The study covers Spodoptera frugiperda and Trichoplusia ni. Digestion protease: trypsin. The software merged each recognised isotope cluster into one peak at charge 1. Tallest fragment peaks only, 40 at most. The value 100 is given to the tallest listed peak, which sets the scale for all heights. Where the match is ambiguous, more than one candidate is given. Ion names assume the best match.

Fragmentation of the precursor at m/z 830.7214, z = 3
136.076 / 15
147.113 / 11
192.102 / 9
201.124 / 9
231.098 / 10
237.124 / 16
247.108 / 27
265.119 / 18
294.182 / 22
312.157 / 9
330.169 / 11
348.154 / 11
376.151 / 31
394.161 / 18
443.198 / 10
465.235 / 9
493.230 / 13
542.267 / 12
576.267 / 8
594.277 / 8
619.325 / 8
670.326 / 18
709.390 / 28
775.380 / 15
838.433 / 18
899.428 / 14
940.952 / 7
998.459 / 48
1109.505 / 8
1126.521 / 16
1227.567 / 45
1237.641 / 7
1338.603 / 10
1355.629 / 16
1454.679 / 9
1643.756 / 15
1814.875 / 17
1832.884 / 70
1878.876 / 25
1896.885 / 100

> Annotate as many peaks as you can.
147.11 (y1), 294.18 (y2), 709.39 (y7), 838.43 (y8), 998.46 (y9), 1126.52 (y10), 1227.57 (y11), 1355.63 (y12), 1896.89 (y17), 265.12 (b2), 394.16 (b3), 493.23 (b4), 594.28 (b5), 1338.60 (y12-NH3), 1832.88 (y17-CH4SO), 1878.88 (y17-H2O), 247.11 (b2-H2O), 376.15 (b3-H2O), 576.27 (b5-H2O), 237.12 (a2), 465.24 (a4), 201.12 (VT internal), 231.10 (TE internal), 312.16 (TEV-H2O internal), 330.17 (TEV internal), 443.20 (PPTM[Oxidation] internal), 542.27 (PPTM[Oxidation]V internal), 670.33 (PPTM[Oxidation]VQ internal), 136.08 (Y immonium)

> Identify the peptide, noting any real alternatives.
YTEVTPPTM[Oxidation]VQTQC[Carbamidomethyl]EGGSTLFK
How sure: 99%

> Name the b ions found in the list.
b2, b3, b4 and b5.

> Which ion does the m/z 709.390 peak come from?
mz=709.390; ion=y7; description=the last 7 residues (GGSTLFK), charge 1+

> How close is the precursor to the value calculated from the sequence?
Calculated m/z 830.7224 implies an error of -1.2 ppm.